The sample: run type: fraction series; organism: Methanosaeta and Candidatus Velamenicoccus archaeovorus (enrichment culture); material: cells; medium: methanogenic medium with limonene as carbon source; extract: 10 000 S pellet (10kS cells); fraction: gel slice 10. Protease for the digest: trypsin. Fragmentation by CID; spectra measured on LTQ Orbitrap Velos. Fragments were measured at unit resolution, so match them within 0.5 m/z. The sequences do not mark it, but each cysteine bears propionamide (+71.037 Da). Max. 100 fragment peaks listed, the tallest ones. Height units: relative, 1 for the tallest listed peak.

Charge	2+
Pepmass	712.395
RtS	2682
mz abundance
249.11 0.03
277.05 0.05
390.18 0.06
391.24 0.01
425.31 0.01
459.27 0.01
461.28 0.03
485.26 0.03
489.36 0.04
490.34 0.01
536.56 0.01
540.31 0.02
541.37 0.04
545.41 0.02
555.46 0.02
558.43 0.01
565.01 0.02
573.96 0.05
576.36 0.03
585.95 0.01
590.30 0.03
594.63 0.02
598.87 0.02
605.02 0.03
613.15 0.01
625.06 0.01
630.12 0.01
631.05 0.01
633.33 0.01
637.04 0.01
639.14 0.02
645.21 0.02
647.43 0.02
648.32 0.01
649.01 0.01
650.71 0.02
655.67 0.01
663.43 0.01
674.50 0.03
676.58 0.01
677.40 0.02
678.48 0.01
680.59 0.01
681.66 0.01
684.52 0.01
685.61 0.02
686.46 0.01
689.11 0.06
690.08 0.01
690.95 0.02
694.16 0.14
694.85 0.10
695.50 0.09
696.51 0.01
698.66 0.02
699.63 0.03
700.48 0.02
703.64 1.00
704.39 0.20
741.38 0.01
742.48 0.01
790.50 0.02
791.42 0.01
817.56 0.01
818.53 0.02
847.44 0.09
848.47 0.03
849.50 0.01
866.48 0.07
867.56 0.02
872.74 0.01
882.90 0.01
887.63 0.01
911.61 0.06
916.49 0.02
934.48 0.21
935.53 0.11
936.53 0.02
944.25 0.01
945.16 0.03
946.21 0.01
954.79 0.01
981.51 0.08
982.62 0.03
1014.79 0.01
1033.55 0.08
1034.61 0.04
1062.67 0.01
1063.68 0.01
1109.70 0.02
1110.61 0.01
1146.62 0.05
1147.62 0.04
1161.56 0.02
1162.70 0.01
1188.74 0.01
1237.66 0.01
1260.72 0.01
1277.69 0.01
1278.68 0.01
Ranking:
  QSVKDYLTATVAK	very high
Chemical formula: C63H106N16O21; Theoretical neutral mass: 1422.7718 Da; Intensity explained: 11%; Cleavages seen: 6 of 12; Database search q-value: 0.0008; Order not shown by the fragments: Q1-S2, Y6-L7, A9-K13
Assigned peaks: 489.36 y5, 590.30 y6, 866.48 y8, 981.51 y9, 1109.70 y10, 555.46 y10++, 605.02 y11++, 685.61 y7-H2O, 541.37 b5-NH3, 490.34 y5 13C, 867.56 y8 13C, 982.62 y9 13C, 1110.61 y10 13C